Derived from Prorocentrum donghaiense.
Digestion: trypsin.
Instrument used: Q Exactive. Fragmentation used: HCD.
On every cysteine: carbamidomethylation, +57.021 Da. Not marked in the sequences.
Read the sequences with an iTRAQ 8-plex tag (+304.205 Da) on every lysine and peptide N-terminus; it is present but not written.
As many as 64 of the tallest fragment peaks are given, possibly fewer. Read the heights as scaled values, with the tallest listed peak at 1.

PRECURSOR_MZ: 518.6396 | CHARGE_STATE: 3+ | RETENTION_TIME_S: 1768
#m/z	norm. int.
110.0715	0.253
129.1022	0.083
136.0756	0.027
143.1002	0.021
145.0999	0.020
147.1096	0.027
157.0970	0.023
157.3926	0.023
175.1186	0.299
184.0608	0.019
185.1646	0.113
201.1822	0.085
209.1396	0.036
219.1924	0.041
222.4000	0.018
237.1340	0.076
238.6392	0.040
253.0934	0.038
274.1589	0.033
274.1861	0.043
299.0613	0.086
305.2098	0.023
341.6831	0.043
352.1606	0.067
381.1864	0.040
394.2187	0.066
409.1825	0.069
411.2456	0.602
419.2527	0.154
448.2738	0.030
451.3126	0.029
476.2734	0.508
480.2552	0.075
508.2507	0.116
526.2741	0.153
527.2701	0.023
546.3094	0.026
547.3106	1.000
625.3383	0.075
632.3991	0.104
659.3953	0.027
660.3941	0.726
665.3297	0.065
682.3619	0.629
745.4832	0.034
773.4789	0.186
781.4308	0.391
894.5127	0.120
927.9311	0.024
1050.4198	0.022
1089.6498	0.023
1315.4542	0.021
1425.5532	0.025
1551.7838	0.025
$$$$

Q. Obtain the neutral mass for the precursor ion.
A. Applying (m/z − 1.00728) × 3 yields 1552.897 Da.

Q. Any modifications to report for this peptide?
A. No, nothing to report.

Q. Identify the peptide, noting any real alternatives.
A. {"NGALLVGVDHVR": 0.99}

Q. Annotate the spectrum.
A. 110.0715 -> immonium H, 129.1022 -> int(VG-CO), 157.0970 -> int(VG), 175.1186 -> y1, 209.1396 -> int(HV-CO), 237.1340 -> int(HV), 253.0934 -> int(DH), 274.1861 -> y2, 305.2098 -> tag ion, 341.6831 -> y6++, 352.1606 -> int(VDH), 394.2187 -> y3-NH3, 409.1825 -> int(GVDH), 411.2456 -> y3, 419.2527 -> b1, 448.2738 -> a2, 476.2734 -> b2, 526.2741 -> y4, 547.3106 -> b3, 625.3383 -> y5, 632.3991 -> a4, 660.3941 -> b4, 665.3297 -> y6-NH3, 682.3619 -> y6, 745.4832 -> a5, 773.4789 -> b5, 781.4308 -> y7, 894.5127 -> y8

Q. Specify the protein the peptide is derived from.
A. Large ribosomal subunit protein uL10-like insertion domain-containing protein (PCOR1329_LOCUS41630, A0ABN9TRG1, Prorocentrum cordatum), residues 36 to 47 (other genes whose proteins hold it: 6).